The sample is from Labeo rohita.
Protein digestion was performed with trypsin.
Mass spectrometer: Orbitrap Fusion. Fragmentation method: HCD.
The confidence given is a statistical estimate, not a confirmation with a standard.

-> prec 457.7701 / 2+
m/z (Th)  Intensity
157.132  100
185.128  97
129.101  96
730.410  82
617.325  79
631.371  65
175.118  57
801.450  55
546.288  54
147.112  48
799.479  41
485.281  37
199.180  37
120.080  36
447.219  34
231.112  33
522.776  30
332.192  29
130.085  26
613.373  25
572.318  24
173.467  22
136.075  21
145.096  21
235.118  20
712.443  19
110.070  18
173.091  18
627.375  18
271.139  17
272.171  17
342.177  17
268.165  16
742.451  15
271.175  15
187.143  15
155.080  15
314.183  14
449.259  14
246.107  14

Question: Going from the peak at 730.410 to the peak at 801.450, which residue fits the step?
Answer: The gap equals 71.040 and corresponds to alanine (A), which has a residue mass of 71.037.

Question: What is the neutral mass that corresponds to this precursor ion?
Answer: The value is 913.526 Da, the product of (m/z − 1.00728) and 2.

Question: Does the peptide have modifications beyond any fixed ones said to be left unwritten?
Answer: The answer is no.

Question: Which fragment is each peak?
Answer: y1 +K 147.112 | y3 +NA 332.192 | y4 +D 447.219 | y5 +V 546.288 | y6 +A 617.325 | y7 +L 730.410 | y8 +A 801.450 | b2 +IA 185.128 | y1-H2O 129.101 | y1-NH3 130.085 | y3-H2O 314.183 | a2 157.132 | prec-NH3²⁺ 449.259

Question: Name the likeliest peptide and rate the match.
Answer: IALAVDNAK - very high, 99%

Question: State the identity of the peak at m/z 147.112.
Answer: You are looking at y1 at m/z 147.112, which corresponds to the last residue (K), charge 1+.

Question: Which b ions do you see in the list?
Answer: b2.

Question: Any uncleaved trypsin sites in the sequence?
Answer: No, none.

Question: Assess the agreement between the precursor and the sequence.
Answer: From the calculated m/z, 457.7689, an error of +2.6 ppm follows.